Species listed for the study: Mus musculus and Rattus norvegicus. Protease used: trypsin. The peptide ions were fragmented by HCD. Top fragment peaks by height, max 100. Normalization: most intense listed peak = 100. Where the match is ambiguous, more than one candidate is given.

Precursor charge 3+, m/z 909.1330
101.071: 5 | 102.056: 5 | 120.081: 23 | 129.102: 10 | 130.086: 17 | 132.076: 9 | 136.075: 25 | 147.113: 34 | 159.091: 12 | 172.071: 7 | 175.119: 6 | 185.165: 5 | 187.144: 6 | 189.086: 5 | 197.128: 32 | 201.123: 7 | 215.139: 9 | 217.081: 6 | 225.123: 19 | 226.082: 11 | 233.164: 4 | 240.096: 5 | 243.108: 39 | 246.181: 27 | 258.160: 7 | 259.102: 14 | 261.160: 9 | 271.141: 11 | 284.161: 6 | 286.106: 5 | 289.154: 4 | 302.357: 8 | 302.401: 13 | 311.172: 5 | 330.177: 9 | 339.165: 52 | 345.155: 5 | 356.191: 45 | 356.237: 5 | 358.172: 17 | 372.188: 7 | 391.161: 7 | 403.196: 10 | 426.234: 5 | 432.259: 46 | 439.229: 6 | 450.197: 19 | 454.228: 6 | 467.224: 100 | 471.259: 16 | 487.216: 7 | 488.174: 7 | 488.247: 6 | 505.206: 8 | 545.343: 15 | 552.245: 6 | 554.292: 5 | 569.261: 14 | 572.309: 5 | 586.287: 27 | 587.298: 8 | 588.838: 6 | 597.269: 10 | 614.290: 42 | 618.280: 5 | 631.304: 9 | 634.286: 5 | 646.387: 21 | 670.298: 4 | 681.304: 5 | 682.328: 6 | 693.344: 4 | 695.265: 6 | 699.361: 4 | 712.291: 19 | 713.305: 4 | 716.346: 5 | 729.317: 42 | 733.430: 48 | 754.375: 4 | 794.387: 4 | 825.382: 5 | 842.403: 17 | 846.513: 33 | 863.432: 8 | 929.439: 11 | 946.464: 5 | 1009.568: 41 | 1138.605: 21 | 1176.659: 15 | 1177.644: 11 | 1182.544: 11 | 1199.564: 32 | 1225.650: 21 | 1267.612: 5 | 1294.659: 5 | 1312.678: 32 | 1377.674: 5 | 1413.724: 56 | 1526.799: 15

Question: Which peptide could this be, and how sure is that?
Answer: (-17.03)-QINQFDLSGNVITSSEYLSTLWVK (prob. 0.99)

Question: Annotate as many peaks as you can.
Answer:
- y1, 147.11
- y2, 246.18
- y3, 432.26
- y4, 545.34
- y5, 646.39
- y6, 733.43
- y7, 846.51
- y8, 1009.57
- y9, 1138.61
- y10, 1225.65
- y13, 1526.80
- b2, 225.12
- b3, 339.17
- b4, 467.22
- b5, 614.29
- b6, 729.32
- b7, 842.40
- b8, 929.44
- b11, 1199.56
- y1-H2O, 129.10
- y1-NH3, 130.09
- b4-NH3, 450.20
- b5-NH3, 597.27
- b6-NH3, 712.29
- b7-NH3, 825.38
- b11-NH3, 1182.54
- b12-H2O, 1294.66
- a2, 197.13
- a3, 311.17
- a4, 439.23
- int(GN), 172.07
- int(IT-CO), 187.14
- int(TS), 189.09
- int(LS), 201.12
- int(IT), 215.14
- int(SE), 217.08
- int(NQ), 243.11
- int(SGN), 259.10
- int(GNV), 271.14
- int(INQ), 356.19
- int(SGNV), 358.17
- int(LSGN), 372.19
- int(QFD), 391.16
- int(STLW), 488.25
- int(NQFD), 505.21
- Imm-Q, 101.07
- Imm-E, 102.06
- Imm-F, 120.08
- Imm-Y, 136.08
- Imm-W, 159.09
- b6-NH3+i, 713.31

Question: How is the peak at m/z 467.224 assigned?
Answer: The ion b4 gives the peak at m/z 467.224; it corresponds to the first 4 residues (QINQ), charge 1+.

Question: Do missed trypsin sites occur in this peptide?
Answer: There are none.

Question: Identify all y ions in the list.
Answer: y1, y2, y3, y4, y5, y6, y7, y8, y9, y10 and y13.

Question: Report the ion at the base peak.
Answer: The annotation at m/z 467.224 is b4, which stands for the first 4 residues (QINQ), charge 1+.